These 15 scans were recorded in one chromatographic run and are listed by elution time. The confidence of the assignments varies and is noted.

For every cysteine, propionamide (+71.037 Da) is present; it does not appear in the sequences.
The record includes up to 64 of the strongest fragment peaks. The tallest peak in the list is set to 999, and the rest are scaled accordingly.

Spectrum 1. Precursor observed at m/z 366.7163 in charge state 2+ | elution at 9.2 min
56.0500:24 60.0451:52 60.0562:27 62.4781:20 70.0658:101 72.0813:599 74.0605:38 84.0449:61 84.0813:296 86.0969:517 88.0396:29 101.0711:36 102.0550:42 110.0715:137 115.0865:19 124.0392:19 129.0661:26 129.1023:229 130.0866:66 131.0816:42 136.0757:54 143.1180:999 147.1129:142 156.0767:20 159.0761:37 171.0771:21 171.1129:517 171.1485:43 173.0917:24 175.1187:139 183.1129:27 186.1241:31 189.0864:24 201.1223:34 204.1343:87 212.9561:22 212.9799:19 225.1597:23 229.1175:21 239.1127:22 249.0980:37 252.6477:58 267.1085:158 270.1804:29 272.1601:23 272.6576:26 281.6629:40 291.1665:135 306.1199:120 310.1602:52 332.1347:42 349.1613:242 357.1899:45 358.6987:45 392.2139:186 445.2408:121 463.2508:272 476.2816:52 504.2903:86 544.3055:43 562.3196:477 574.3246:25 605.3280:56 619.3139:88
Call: AVVATSGK
How sure: 99%
Monoisotopic mass: 731.4178 Da | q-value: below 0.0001 | Order taken from the database: A1-V2
Ion assignments:
56.0500 24 n/a
60.0451 52 immonium S
60.0562 27 n/a
62.4781 20 n/a
70.0658 101 n/a
72.0813 599 immonium V
74.0605 38 immonium T
84.0449 61 n/a
84.0813 296 immonium K-NH3
86.0969 517 n/a
88.0396 29 n/a
101.0711 36 n/a
102.0550 42 n/a
110.0715 137 n/a
115.0865 19 n/a
124.0392 19 n/a
129.0661 26 n/a
129.1023 229 y1-H2O
130.0866 66 y1-NH3
131.0816 42 n/a
136.0757 54 n/a
143.1180 999 a2
147.1129 142 y1
156.0767 20 n/a
159.0761 37 n/a
171.0771 21 TS-H2O internal
171.1129 517 b2
171.1485 43 n/a
173.0917 24 AT internal
175.1187 139 n/a
183.1129 27 n/a
186.1241 31 y2-H2O
189.0864 24 TS internal
201.1223 34 n/a
204.1343 87 y2
212.9561 22 n/a
212.9799 19 n/a
225.1597 23 n/a
229.1175 21 n/a
239.1127 22 n/a
249.0980 37 n/a
252.6477 58 n/a
267.1085 158 n/a
270.1804 29 b3
272.1601 23 VAT internal
272.6576 26 y6-H2O²⁺
281.6629 40 y6²⁺
291.1665 135 y3
306.1199 120 n/a
310.1602 52 n/a
332.1347 42 n/a
349.1613 242 n/a
357.1899 45 n/a
358.6987 45 n/a
392.2139 186 y4
445.2408 121 y5-H2O
463.2508 272 y5
476.2816 52 n/a
504.2903 86 n/a
544.3055 43 y6-H2O
562.3196 477 y6
574.3246 25 n/a
605.3280 56 n/a
619.3139 88 n/a

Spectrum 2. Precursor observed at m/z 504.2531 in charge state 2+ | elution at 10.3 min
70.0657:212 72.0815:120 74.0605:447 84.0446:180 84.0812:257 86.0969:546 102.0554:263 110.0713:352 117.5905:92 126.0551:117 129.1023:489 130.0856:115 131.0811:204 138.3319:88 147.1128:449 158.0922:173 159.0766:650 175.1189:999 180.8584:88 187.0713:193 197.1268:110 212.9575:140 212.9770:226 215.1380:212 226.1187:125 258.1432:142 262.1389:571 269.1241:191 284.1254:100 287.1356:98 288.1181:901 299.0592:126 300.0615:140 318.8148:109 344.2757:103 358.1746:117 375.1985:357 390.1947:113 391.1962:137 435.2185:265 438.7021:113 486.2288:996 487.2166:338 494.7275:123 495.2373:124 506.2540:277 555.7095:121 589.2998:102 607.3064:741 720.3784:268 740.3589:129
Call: TGEITASSNK
How sure: 99%
Monoisotopic mass: 1006.4931 Da | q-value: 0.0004 | Order taken from the database: T1-G2, S7-N9
Ion assignments:
70.0657 212 n/a
72.0815 120 n/a
74.0605 447 a1
84.0446 180 immonium E-H2O
84.0812 257 immonium K-NH3
86.0969 546 immonium L/I
102.0554 263 immonium E
110.0713 352 n/a
117.5905 92 n/a
126.0551 117 n/a
129.1023 489 y1-H2O
130.0856 115 y1-NH3
131.0811 204 a2
138.3319 88 n/a
147.1128 449 y1
158.0922 173 n/a
159.0766 650 b2
175.1189 999 n/a
180.8584 88 n/a
187.0713 193 n/a
197.1268 110 n/a
212.9575 140 n/a
212.9770 226 n/a
215.1380 212 n/a
226.1187 125 n/a
258.1432 142 n/a
262.1389 571 n/a
269.1241 191 n/a
284.1254 100 n/a
287.1356 98 n/a
288.1181 901 b3
299.0592 126 n/a
300.0615 140 n/a
318.8148 109 n/a
344.2757 103 n/a
358.1746 117 n/a
375.1985 357 n/a
390.1947 113 n/a
391.1962 137 n/a
435.2185 265 y4
438.7021 113 n/a
486.2288 996 n/a
487.2166 338 n/a
494.7275 123 n/a
495.2373 124 n/a
506.2540 277 y5
555.7095 121 n/a
589.2998 102 y6-H2O
607.3064 741 y6
720.3784 268 y7
740.3589 129 n/a

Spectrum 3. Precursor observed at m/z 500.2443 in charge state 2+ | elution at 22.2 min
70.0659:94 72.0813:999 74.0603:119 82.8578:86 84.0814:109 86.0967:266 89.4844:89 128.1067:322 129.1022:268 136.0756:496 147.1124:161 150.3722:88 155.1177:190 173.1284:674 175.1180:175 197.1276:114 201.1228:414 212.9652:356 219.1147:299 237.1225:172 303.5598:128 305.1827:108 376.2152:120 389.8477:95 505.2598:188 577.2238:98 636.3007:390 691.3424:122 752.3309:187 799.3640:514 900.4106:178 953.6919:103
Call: VTYMEASAK
How sure: 99%
Monoisotopic mass: 998.4743 Da | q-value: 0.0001 | Order taken from the database: S7-A8
Ion assignments:
70.0659 94 n/a
72.0813 999 immonium V
74.0603 119 immonium T
82.8578 86 n/a
84.0814 109 immonium K-NH3
86.0967 266 n/a
89.4844 89 n/a
128.1067 322 n/a
129.1022 268 y1-H2O
136.0756 496 immonium Y
147.1124 161 y1
150.3722 88 n/a
155.1177 190 n/a
173.1284 674 a2
175.1180 175 n/a
197.1276 114 n/a
201.1228 414 b2
212.9652 356 n/a
219.1147 299 n/a
237.1225 172 n/a
303.5598 128 n/a
305.1827 108 y3
376.2152 120 y4
389.8477 95 n/a
505.2598 188 y5
577.2238 98 n/a
636.3007 390 y6
691.3424 122 n/a
752.3309 187 n/a
799.3640 514 y7
900.4106 178 y8
953.6919 103 n/a

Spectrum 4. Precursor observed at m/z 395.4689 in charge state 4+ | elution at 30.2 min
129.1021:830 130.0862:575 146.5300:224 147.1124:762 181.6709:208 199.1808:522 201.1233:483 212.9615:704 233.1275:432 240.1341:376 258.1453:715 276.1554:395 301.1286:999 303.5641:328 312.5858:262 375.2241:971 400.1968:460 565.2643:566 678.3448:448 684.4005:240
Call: YHVTTKPYTIVEK
How sure: 90%
Monoisotopic mass: 1577.8453 Da | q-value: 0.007 | Order taken from the database: Y1-H2, T4-I10
Ion assignments:
129.1021 830 y1-H2O
130.0862 575 y1-NH3
146.5300 224 n/a
147.1124 762 y1
181.6709 208 n/a
199.1808 522 n/a
201.1233 483 VT internal
212.9615 704 n/a
233.1275 432 n/a
240.1341 376 n/a
258.1453 715 y2-H2O
276.1554 395 y2
301.1286 999 b2
303.5641 328 n/a
312.5858 262 n/a
375.2241 971 y3
400.1968 460 b3
565.2643 566 n/a
678.3448 448 n/a
684.4005 240 n/a

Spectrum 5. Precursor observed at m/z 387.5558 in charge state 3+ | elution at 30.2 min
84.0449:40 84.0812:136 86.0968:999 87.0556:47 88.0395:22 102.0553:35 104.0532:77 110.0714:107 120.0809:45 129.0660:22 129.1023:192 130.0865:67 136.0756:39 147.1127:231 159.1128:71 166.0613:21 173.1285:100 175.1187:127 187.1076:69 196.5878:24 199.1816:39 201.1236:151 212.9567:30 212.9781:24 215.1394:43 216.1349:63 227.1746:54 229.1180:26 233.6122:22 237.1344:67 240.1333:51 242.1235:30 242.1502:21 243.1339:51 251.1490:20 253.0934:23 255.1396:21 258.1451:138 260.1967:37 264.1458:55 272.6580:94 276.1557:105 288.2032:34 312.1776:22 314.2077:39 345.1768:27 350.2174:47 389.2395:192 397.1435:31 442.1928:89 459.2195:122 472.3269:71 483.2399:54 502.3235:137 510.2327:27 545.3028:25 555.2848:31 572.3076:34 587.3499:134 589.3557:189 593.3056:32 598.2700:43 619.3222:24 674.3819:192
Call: SKENISLLEK
How sure: 99%
Monoisotopic mass: 1159.6449 Da | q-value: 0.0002 | Order taken from the database: S1-K2
Ion assignments:
84.0449 40 immonium E-H2O
84.0812 136 immonium K-NH3
86.0968 999 immonium L/I
87.0556 47 immonium N
88.0395 22 n/a
102.0553 35 immonium E
104.0532 77 n/a
110.0714 107 n/a
120.0809 45 n/a
129.0660 22 n/a
129.1023 192 y1-H2O
130.0865 67 y1-NH3
136.0756 39 n/a
147.1127 231 y1
159.1128 71 n/a
166.0613 21 n/a
173.1285 100 IS-CO internal
175.1187 127 n/a
187.1076 69 n/a
196.5878 24 n/a
199.1816 39 LL-CO internal
201.1236 151 IS internal
212.9567 30 n/a
212.9781 24 n/a
215.1394 43 LE-CO internal
216.1349 63 b2
227.1746 54 LL internal
229.1180 26 n/a
233.6122 22 n/a
237.1344 67 n/a
240.1333 51 n/a
242.1235 30 n/a
242.1502 21 n/a
243.1339 51 LE internal
251.1490 20 n/a
253.0934 23 n/a
255.1396 21 n/a
258.1451 138 y2-H2O
260.1967 37 n/a
264.1458 55 n/a
272.6580 94 n/a
276.1557 105 y2
288.2032 34 n/a
312.1776 22 n/a
314.2077 39 ISL internal
345.1768 27 b3
350.2174 47 n/a
389.2395 192 y3
397.1435 31 n/a
442.1928 89 b4-NH3
459.2195 122 b4
472.3269 71 n/a
483.2399 54 n/a
502.3235 137 y4
510.2327 27 n/a
545.3028 25 n/a
555.2848 31 n/a
572.3076 34 b5
587.3499 134 n/a
589.3557 189 y5
593.3056 32 n/a
598.2700 43 n/a
619.3222 24 n/a
674.3819 192 n/a

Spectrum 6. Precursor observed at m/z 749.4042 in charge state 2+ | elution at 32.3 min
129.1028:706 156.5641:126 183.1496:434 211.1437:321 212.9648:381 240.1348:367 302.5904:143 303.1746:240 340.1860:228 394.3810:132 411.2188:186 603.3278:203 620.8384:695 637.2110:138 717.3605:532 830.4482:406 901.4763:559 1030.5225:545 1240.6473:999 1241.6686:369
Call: KEPIEALNTAQGAR
How sure: 99%
Monoisotopic mass: 1496.7947 Da | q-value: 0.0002 | Order taken from the database: K1-E2, P3-I4, T9-Q11, G12-R14
Ion assignments:
129.1028 706 n/a
156.5641 126 n/a
183.1496 434 PI-CO internal
211.1437 321 PI internal
212.9648 381 n/a
240.1348 367 b2-H2O
302.5904 143 n/a
303.1746 240 y3
340.1860 228 EPI internal
394.3810 132 n/a
411.2188 186 PIEA internal
603.3278 203 y6
620.8384 695 y12²⁺
637.2110 138 n/a
717.3605 532 y7
830.4482 406 y8
901.4763 559 y9
1030.5225 545 y10
1240.6473 999 y12
1241.6686 369 n/a

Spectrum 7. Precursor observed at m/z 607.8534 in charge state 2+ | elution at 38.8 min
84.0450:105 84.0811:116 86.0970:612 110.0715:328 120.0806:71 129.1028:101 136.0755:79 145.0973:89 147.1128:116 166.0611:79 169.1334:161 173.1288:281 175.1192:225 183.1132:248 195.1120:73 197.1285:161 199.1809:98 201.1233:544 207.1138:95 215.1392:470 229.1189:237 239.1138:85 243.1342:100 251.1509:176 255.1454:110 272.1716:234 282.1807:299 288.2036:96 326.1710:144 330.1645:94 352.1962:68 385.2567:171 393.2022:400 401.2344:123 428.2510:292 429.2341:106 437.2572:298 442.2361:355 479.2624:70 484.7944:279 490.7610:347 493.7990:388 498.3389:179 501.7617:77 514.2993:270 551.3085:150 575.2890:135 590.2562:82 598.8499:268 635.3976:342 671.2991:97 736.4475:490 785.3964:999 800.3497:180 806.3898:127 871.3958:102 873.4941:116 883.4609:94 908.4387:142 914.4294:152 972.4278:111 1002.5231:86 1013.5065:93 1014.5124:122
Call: IDIHTHILPR
How sure: 99%
Monoisotopic mass: 1213.6931 Da | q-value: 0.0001 | Order taken from the database: none
Ion assignments:
84.0450 105 n/a
84.0811 116 n/a
86.0970 612 immonium L/I
110.0715 328 immonium H
120.0806 71 n/a
129.1028 101 n/a
136.0755 79 n/a
145.0973 89 n/a
147.1128 116 n/a
166.0611 79 n/a
169.1334 161 n/a
173.1288 281 n/a
175.1192 225 y1
183.1132 248 n/a
195.1120 73 n/a
197.1285 161 n/a
199.1809 98 n/a
201.1233 544 a2
207.1138 95 n/a
215.1392 470 n/a
229.1189 237 b2
239.1138 85 HT internal
243.1342 100 n/a
251.1509 176 IH internal
255.1454 110 y2-NH3
272.1716 234 y2
282.1807 299 n/a
288.2036 96 n/a
326.1710 144 n/a
330.1645 94 n/a
352.1962 68 IHT internal
385.2567 171 y3
393.2022 400 n/a
401.2344 123 n/a
428.2510 292 y7-H2O²⁺
429.2341 106 n/a
437.2572 298 y7²⁺
442.2361 355 n/a
479.2624 70 b4
484.7944 279 y8-H2O²⁺
490.7610 347 n/a
493.7990 388 y8²⁺
498.3389 179 y4
501.7617 77 n/a
514.2993 270 n/a
551.3085 150 y9²⁺
575.2890 135 n/a
590.2562 82 n/a
598.8499 268 precursor-H2O²⁺
635.3976 342 y5
671.2991 97 n/a
736.4475 490 y6
785.3964 999 n/a
800.3497 180 n/a
806.3898 127 n/a
871.3958 102 n/a
873.4941 116 n/a
883.4609 94 n/a
908.4387 142 n/a
914.4294 152 n/a
972.4278 111 n/a
1002.5231 86 n/a
1013.5065 93 n/a
1014.5124 122 n/a

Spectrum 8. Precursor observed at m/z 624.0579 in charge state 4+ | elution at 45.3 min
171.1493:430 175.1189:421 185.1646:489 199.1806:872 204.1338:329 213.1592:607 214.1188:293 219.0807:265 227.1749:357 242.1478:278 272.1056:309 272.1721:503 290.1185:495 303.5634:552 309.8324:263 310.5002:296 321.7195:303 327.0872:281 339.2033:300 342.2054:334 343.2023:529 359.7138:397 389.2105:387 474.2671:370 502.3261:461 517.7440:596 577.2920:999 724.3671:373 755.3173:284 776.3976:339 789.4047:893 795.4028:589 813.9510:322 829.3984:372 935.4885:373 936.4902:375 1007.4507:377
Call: KHLIEPLQYDEQGM(ox)AFSTGQGK
How sure: 90%
Monoisotopic mass: 2492.2006 Da | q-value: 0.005 | Order taken from the database: K1-P6, L7-G13, S17-T18, G19-Q20, G21-K22
Ion assignments:
171.1493 430 n/a
175.1189 421 n/a
185.1646 489 n/a
199.1806 872 n/a
204.1338 329 y2
213.1592 607 n/a
214.1188 293 n/a
219.0807 265 n/a
227.1749 357 n/a
242.1478 278 n/a
272.1056 309 n/a
272.1721 503 n/a
290.1185 495 n/a
303.5634 552 n/a
309.8324 263 n/a
310.5002 296 n/a
321.7195 303 n/a
327.0872 281 n/a
339.2033 300 PLQ internal
342.2054 334 n/a
343.2023 529 n/a
359.7138 397 b6²⁺
389.2105 387 y4
474.2671 370 n/a
502.3261 461 n/a
517.7440 596 n/a
577.2920 999 y6
724.3671 373 y7
755.3173 284 n/a
776.3976 339 b13²⁺
789.4047 893 n/a
795.4028 589 y8
813.9510 322 n/a
829.3984 372 n/a
935.4885 373 n/a
936.4902 375 n/a
1007.4507 377 n/a

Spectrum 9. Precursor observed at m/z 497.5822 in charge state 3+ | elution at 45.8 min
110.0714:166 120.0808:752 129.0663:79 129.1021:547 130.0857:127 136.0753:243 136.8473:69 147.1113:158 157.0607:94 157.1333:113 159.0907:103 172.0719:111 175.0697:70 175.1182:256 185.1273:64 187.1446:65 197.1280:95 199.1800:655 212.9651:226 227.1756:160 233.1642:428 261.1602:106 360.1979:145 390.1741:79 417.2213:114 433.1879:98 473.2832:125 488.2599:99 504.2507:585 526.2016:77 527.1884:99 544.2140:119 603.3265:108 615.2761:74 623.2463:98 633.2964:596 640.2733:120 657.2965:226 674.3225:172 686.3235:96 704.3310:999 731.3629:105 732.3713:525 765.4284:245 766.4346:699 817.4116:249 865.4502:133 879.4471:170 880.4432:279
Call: GNNFQILAESQNR
How sure: 99%
Monoisotopic mass: 1489.7274 Da | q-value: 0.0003 | Order taken from the database: G1-N2, Q5-I6, Q11-N12
Ion assignments:
110.0714 166 n/a
120.0808 752 immonium F
129.0663 79 n/a
129.1021 547 n/a
130.0857 127 n/a
136.0753 243 n/a
136.8473 69 n/a
147.1113 158 n/a
157.0607 94 n/a
157.1333 113 LA-CO internal
159.0907 103 n/a
172.0719 111 b2
175.0697 70 n/a
175.1182 256 y1
185.1273 64 LA internal
187.1446 65 n/a
197.1280 95 n/a
199.1800 655 IL-CO internal
212.9651 226 n/a
227.1756 160 IL internal
233.1642 428 n/a
261.1602 106 n/a
360.1979 145 n/a
390.1741 79 NFQ internal
417.2213 114 y3
433.1879 98 b4
473.2832 125 n/a
488.2599 99 n/a
504.2507 585 y4
526.2016 77 n/a
527.1884 99 n/a
544.2140 119 b5-NH3
603.3265 108 y10²⁺
615.2761 74 y5-H2O
623.2463 98 n/a
633.2964 596 y5
640.2733 120 n/a
657.2965 226 b6-NH3
674.3225 172 b6
686.3235 96 y6-H2O
704.3310 999 y6
731.3629 105 n/a
732.3713 525 n/a
765.4284 245 n/a
766.4346 699 n/a
817.4116 249 y7
865.4502 133 n/a
879.4471 170 n/a
880.4432 279 n/a

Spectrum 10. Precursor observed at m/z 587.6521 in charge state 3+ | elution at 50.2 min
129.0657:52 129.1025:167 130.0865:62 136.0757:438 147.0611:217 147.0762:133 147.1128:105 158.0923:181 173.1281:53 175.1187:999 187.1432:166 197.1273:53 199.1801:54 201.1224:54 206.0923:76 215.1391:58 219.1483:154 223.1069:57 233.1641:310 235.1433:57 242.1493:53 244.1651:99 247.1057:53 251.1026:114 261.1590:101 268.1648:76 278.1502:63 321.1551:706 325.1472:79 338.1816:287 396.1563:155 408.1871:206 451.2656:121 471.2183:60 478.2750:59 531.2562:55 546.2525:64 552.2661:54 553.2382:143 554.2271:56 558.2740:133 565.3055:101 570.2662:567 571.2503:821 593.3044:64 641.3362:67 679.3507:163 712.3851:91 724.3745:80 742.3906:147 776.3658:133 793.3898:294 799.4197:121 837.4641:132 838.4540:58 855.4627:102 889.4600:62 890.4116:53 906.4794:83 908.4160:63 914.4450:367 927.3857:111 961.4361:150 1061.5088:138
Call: GAIVHYTILNNNIYR
How sure: 99%
Monoisotopic mass: 1759.9370 Da | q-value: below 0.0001 | Order taken from the database: G1-A2, V4-H5
Ion assignments:
129.0657 52 b2
129.1025 167 n/a
130.0865 62 n/a
136.0757 438 immonium Y
147.0611 217 n/a
147.0762 133 n/a
147.1128 105 n/a
158.0923 181 y1-NH3
173.1281 53 n/a
175.1187 999 y1
187.1432 166 TI-CO internal
197.1273 53 TI-H2O internal
199.1801 54 n/a
201.1224 54 n/a
206.0923 76 n/a
215.1391 58 TI internal
219.1483 154 n/a
223.1069 57 n/a
233.1641 310 n/a
235.1433 57 n/a
242.1493 53 b3
244.1651 99 n/a
247.1057 53 n/a
251.1026 114 n/a
261.1590 101 n/a
268.1648 76 n/a
278.1502 63 n/a
321.1551 706 y2-NH3
325.1472 79 n/a
338.1816 287 y2
396.1563 155 n/a
408.1871 206 n/a
451.2656 121 y3
471.2183 60 n/a
478.2750 59 b5
531.2562 55 n/a
546.2525 64 n/a
552.2661 54 n/a
553.2382 143 n/a
554.2271 56 n/a
558.2740 133 n/a
565.3055 101 y4
570.2662 567 n/a
571.2503 821 n/a
593.3044 64 n/a
641.3362 67 b6
679.3507 163 y5
712.3851 91 b13²⁺
724.3745 80 b7-H2O
742.3906 147 b7
776.3658 133 y6-NH3
793.3898 294 y6
799.4197 121 n/a
837.4641 132 b8-H2O
838.4540 58 n/a
855.4627 102 b8
889.4600 62 y7-NH3
890.4116 53 n/a
906.4794 83 y7
908.4160 63 n/a
914.4450 367 n/a
927.3857 111 n/a
961.4361 150 n/a
1061.5088 138 n/a

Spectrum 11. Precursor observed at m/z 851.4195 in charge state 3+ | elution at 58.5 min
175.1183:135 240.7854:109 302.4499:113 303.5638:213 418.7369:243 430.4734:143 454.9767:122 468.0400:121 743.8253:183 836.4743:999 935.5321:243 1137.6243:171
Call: KSVDDYQECYLAMVPSHAVVAR
How sure: 40%
Other candidates: KSVDNYQECYLAMVPSHAVVAR via the M+1 peak (20%)
Another sequence also explains some of the peaks.
Ion assignments, taking the likeliest candidate:
175.1183 135 y1
240.7854 109 n/a
302.4499 113 n/a
303.5638 213 n/a
418.7369 243 y8²⁺
430.4734 143 n/a
454.9767 122 n/a
468.0400 121 n/a
743.8253 183 b12²⁺
836.4743 999 y8
935.5321 243 y9
1137.6243 171 y11

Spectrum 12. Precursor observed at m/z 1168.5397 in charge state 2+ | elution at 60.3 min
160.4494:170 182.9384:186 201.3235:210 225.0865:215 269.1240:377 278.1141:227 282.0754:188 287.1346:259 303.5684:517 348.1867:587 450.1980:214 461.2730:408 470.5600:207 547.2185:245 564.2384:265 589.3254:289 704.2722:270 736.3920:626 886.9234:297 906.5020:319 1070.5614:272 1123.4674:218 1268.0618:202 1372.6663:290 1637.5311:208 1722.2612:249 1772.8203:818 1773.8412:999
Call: ATNYNPSSESTDYGIFQINSK
How sure: 90%
Monoisotopic mass: 2335.0604 Da | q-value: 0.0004 | Order taken from the database: A1-N3, P6-E9, S10-Y13, G14-I15, N19-K21
Ion assignments:
160.4494 170 n/a
182.9384 186 n/a
201.3235 210 n/a
225.0865 215 n/a
269.1240 377 b3-H2O
278.1141 227 NY internal
282.0754 188 n/a
287.1346 259 b3
303.5684 517 n/a
348.1867 587 y3
450.1980 214 b4
461.2730 408 y4
470.5600 207 n/a
547.2185 245 b5-NH3
564.2384 265 b5
589.3254 289 y5
704.2722 270 n/a
736.3920 626 y6
886.9234 297 y16²⁺
906.5020 319 y8
1070.5614 272 n/a
1123.4674 218 n/a
1268.0618 202 n/a
1372.6663 290 y12
1637.5311 208 n/a
1722.2612 249 n/a
1772.8203 818 y16
1773.8412 999 n/a

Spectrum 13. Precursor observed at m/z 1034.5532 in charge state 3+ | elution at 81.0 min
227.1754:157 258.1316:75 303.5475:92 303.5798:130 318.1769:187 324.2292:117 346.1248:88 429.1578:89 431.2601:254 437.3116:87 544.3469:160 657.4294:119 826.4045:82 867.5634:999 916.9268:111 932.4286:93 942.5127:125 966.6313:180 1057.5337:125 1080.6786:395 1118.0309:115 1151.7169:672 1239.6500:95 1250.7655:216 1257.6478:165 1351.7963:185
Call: LLESKEELDSLM(ox)TDETVANVPILILGNK via the M+1 peak
How sure: 90%
Monoisotopic mass: 3099.6261 Da | Order taken from the database: E3-L8, S10-L11, M12-V17, P21-I22, G26-K28
Ion assignments:
227.1754 157 b2
258.1316 75 n/a
303.5475 92 n/a
303.5798 130 n/a
318.1769 187 y3
324.2292 117 PIL internal
346.1248 88 TDE internal
429.1578 89 n/a
431.2601 254 y4
437.3116 87 PILI internal
544.3469 160 y5
657.4294 119 y6
826.4045 82 n/a
867.5634 999 y8
916.9268 111 b16-H2O²⁺
932.4286 93 n/a
942.5127 125 b8
966.6313 180 y9
1057.5337 125 b9
1080.6786 395 y10
1118.0309 115 n/a
1151.7169 672 y11
1239.6500 95 b11-H2O
1250.7655 216 n/a
1257.6478 165 b11
1351.7963 185 n/a

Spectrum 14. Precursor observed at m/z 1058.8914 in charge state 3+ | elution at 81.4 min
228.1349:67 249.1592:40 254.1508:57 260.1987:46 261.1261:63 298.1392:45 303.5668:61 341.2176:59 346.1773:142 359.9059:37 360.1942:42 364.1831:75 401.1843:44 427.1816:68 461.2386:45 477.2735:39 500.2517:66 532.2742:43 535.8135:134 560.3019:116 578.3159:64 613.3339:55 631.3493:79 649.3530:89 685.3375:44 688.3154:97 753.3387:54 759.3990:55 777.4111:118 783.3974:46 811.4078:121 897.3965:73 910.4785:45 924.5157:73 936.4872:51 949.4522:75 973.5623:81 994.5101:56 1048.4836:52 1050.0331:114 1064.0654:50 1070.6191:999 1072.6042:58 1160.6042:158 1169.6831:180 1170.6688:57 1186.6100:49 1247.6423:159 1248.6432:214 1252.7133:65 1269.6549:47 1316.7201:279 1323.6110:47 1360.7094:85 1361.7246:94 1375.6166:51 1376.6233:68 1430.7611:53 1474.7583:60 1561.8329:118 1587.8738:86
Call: VTYLTAQGDPAEEVLGTIM(ox)VPGSQNTLLLK
How sure: 90%
Monoisotopic mass: 3173.6530 Da | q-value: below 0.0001 | Order taken from the database: V1-Y3, G8-D9, P10-E13, V14-L15, G16-I18, G22-L28, L29-K30
Ion assignments:
228.1349 67 n/a
249.1592 40 n/a
254.1508 57 VPG internal
260.1987 46 y2
261.1261 63 IM(ox) internal
298.1392 45 PAE internal
303.5668 61 n/a
341.2176 59 n/a
346.1773 142 b3-H2O
359.9059 37 n/a
360.1942 42 IM(ox)V internal
364.1831 75 b3
401.1843 44 M(ox)VPG internal
427.1816 68 PAEE internal
461.2386 45 TIM(ox)V internal
477.2735 39 b4
500.2517 66 n/a
532.2742 43 n/a
535.8135 134 y10²⁺
560.3019 116 b5-H2O
578.3159 64 b5
613.3339 55 n/a
631.3493 79 b6-H2O
649.3530 89 b6
685.3375 44 n/a
688.3154 97 n/a
753.3387 54 n/a
759.3990 55 b7-H2O
777.4111 118 b7
783.3974 46 n/a
811.4078 121 n/a
897.3965 73 n/a
910.4785 45 n/a
924.5157 73 n/a
936.4872 51 n/a
949.4522 75 b9
973.5623 81 y9
994.5101 56 n/a
1048.4836 52 n/a
1050.0331 114 n/a
1064.0654 50 n/a
1070.6191 999 y10
1072.6042 58 n/a
1160.6042 158 n/a
1169.6831 180 y11
1170.6688 57 n/a
1186.6100 49 n/a
1247.6423 159 n/a
1248.6432 214 n/a
1252.7133 65 y12-CH4SO
1269.6549 47 n/a
1316.7201 279 y12
1323.6110 47 n/a
1360.7094 85 n/a
1361.7246 94 n/a
1375.6166 51 b13
1376.6233 68 b13 M+1
1430.7611 53 n/a
1474.7583 60 n/a
1561.8329 118 n/a
1587.8738 86 y15

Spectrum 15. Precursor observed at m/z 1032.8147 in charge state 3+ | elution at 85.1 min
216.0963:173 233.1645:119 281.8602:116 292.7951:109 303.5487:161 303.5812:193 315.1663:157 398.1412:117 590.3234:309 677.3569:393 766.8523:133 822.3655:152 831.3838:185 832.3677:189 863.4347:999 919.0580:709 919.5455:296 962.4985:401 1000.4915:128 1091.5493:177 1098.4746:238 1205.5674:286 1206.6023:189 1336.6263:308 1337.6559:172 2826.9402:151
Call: VNTLSQELHSEFM(ox)EVMNEVWSSSQIR
How sure: 90%
Monoisotopic mass: 3095.4328 Da | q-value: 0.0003 | Order taken from the database: V1-T3, L4-M13, S22-R26
Ion assignments:
216.0963 173 NT internal
233.1645 119 n/a
281.8602 116 n/a
292.7951 109 n/a
303.5487 161 n/a
303.5812 193 n/a
315.1663 157 b3
398.1412 117 n/a
590.3234 309 y5
677.3569 393 y6
766.8523 133 b13²⁺
822.3655 152 b14-H2O²⁺
831.3838 185 b14²⁺
832.3677 189 n/a
863.4347 999 y7
919.0580 709 n/a
919.5455 296 n/a
962.4985 401 y8
1000.4915 128 n/a
1091.5493 177 y9
1098.4746 238 n/a
1205.5674 286 y10
1206.6023 189 n/a
1336.6263 308 y11
1337.6559 172 n/a
2826.9402 151 n/a

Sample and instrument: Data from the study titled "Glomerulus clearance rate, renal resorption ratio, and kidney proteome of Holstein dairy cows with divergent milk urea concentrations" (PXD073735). Biological source: Bos taurus. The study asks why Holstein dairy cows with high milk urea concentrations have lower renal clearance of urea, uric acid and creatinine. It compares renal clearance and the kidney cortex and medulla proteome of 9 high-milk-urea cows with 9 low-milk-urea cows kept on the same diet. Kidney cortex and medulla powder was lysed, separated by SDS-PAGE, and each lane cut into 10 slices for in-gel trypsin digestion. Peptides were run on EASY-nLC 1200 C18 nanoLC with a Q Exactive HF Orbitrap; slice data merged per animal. Recorded for this sample: strain: German Holstein; material: kidney cortex and medulla; medium: total mixed ration, 15% crude protein. Cleavage enzyme: trypsin. The mass spectrometer was Q Exactive HF.